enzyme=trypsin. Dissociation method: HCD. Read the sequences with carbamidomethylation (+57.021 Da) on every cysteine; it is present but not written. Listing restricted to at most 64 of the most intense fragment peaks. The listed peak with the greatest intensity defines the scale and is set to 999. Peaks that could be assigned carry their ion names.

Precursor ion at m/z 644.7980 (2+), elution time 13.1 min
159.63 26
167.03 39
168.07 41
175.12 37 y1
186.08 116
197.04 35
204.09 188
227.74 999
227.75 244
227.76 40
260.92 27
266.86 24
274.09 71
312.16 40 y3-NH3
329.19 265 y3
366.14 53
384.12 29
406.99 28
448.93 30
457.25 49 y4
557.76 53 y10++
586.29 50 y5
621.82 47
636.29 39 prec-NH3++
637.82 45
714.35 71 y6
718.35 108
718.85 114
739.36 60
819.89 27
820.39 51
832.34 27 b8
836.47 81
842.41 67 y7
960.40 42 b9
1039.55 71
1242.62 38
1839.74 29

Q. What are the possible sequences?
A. SSSGQQQEQPGR
Match confidence: high
Lower-ranked matches: none